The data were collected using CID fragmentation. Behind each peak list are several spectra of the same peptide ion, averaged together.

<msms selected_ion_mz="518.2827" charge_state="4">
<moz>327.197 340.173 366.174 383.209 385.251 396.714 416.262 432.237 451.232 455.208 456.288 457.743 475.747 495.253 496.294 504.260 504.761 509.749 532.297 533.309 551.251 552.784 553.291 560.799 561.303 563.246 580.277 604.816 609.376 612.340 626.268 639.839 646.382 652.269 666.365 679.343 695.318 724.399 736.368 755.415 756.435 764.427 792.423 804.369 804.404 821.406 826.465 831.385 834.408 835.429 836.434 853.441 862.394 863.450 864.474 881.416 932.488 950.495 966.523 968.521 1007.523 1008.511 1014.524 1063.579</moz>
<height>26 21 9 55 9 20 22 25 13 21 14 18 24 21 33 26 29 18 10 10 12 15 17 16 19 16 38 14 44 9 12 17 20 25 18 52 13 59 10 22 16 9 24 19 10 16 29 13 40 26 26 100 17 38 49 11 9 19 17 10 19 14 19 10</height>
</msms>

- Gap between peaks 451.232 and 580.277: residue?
  That is a gap of 129.045, so it matches glutamate (E) (residue mass 129.043).

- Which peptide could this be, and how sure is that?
  #1 KGQHEVLASGPIEDLIAHR - confident

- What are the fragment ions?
  340.173 -> b6^2+, 366.174 -> y3-NH3, 383.209 -> y3, 396.714 -> b7^2+, 432.237 -> b8^2+, 451.232 -> b4, 455.208 -> int(PIED), 475.747 -> b9^2+, 495.253 -> b10-H2O^2+, 496.294 -> y4, 504.260 -> b10^2+, 504.761 -> b10^2+ 13C, 532.297 -> y9^2+, 552.784 -> b11^2+, 553.291 -> b11^2+ 13C, 560.799 -> y10^2+, 561.303 -> y10^2+ 13C, 563.246 -> b5-NH3, 580.277 -> b5, 609.376 -> y5, 639.839 -> y12^2+, 679.343 -> b6, 724.399 -> y6, 764.427 -> a7, 792.423 -> b7, 835.429 -> y7-H2O, 836.434 -> y7-H2O 13C, 853.441 -> y7, 863.450 -> b8, 932.488 -> b9-H2O, 950.495 -> b9, 966.523 -> y8, 1007.523 -> b10, 1008.511 -> b10 13C, 1063.579 -> y9

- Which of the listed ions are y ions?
  y3, y4, y5, y6, y7, y8, y9, y10 and y12.

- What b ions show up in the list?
  b4, b5, b6, b7, b8, b9, b10 and b11.

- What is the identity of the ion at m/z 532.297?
  m/z 532.297 is identified as y9^2+, representing the last 9 residues (PIEDLIAHR), charge 2+.

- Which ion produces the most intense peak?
  m/z 853.441 is due to y7, that is, the last 7 residues (EDLIAHR), charge 1+.